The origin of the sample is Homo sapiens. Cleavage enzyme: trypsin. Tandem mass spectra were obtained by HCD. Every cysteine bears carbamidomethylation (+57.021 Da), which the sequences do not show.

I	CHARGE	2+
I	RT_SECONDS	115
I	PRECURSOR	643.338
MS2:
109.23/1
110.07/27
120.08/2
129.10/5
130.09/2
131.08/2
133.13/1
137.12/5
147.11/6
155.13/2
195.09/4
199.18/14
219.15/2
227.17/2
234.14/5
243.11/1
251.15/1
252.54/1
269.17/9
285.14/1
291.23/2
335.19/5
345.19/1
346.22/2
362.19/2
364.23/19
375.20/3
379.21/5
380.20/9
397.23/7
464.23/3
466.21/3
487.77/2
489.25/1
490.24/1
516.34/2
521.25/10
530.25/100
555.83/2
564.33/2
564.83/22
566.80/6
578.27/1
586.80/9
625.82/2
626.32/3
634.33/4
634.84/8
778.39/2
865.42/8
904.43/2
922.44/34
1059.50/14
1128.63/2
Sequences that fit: {"LIHGSGKEETSK": "99%"}
Modified residues: none; Formula: C54H92N16O20; Share of listed intensity explained: 72%; Neutral mass: 1284.661 Da
What each peak is: 110.07 (imm H), 129.10 (y1-H2O), 130.09 (y1-NH3), 147.11 (y1), 195.09 (int HG), 199.18 (a2), 227.17 (b2), 234.14 (y2), 251.15 (int IH), 335.19 (y3), 346.22 (b3-H2O), 364.23 (b3), 464.23 (y4), 521.25 (y10-H2O^2), 530.25 (y10^2), 578.27 (y11-NH3^2), 586.80 (y11^2), 634.33 (parent-H2O^2), 778.39 (y7), 865.42 (y8), 904.43 (y9-H2O), 922.44 (y9), 1059.50 (y10)